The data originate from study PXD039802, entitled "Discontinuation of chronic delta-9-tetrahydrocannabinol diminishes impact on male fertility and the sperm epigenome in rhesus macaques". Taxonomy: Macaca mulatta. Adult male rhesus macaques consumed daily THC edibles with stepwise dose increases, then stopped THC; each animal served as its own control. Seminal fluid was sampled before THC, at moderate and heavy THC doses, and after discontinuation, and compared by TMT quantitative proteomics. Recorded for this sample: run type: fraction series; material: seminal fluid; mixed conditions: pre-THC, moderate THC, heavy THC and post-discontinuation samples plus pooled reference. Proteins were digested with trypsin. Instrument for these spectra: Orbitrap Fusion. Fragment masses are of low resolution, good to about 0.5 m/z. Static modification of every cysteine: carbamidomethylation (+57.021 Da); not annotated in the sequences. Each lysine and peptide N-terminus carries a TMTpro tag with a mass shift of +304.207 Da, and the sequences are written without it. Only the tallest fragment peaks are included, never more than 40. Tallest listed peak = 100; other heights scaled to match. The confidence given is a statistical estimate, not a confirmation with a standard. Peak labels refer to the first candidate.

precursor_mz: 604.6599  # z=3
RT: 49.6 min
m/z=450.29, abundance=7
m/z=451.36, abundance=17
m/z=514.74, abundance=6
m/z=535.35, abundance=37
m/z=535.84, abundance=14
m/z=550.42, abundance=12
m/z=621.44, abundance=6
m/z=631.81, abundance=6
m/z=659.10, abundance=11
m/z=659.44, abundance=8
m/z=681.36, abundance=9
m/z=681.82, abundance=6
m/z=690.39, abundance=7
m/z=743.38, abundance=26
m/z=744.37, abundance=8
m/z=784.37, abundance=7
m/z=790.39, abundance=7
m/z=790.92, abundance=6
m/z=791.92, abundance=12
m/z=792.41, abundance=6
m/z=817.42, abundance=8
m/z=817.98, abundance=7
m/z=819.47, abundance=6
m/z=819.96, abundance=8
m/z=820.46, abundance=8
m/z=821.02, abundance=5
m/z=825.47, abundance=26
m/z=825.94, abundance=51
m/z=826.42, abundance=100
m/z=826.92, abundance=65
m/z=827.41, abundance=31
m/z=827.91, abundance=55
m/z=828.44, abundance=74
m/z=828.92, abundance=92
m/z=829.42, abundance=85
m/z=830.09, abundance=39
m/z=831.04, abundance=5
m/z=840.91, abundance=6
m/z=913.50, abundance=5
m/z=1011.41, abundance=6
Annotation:
- y1, 451.36
- y2, 550.42
- y3, 621.44
- y4, 784.37
- y5, 913.50
- y6^2, 535.35
- b3, 743.38
- b4^2, 450.29
- b5^2, 514.74
- b7^2, 631.81
- b8^2, 681.36
- b3 iso1, 744.37
Peptide: YCDREYAVK, high
PTMs: only the fixed ones
Theoretical neutral mass: 1810.9533 Da
Error: +2.5 ppm
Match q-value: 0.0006